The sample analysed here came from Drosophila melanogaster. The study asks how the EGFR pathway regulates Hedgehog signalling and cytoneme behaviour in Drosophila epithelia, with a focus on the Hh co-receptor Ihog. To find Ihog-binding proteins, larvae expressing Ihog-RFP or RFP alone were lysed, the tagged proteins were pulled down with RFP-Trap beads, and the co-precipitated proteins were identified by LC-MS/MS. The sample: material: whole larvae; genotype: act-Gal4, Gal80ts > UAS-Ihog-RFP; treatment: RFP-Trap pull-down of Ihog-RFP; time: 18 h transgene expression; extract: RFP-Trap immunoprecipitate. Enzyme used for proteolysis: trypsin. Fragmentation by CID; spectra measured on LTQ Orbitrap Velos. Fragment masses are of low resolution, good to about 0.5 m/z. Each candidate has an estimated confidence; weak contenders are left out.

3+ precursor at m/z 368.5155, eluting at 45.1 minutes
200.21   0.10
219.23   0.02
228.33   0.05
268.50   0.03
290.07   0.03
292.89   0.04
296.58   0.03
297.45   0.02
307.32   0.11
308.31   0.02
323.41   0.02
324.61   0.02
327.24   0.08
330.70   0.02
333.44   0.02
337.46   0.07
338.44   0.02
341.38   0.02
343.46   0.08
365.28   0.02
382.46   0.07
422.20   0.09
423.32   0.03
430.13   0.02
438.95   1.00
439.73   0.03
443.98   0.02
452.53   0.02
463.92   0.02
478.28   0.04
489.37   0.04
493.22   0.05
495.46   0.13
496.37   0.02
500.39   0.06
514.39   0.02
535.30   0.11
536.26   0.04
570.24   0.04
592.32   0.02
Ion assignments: 307.32 = y2 +C(cam)K | 422.20 = y3 +D | 493.22 = y4 +A | 592.32 = y5 +V | 365.28 = y6^2+ +H | 438.95 = y7^2+ +F | 495.46 = y8^2+ +L | 228.33 = b2 +NL | 200.21 = a2 | 423.32 = y3 M+1
Peptide candidates:
1. NLFHVADC(cam)K, probability 99%
Formula: C48H74N14O14S
Calculated mass: 1102.5230 Da
Precursor mass error: +1.5 ppm
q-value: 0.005
Taxon: Drosophila melanogaster
Measured neutral mass: 1102.525 Da
Stretches of unproven order: C8-K9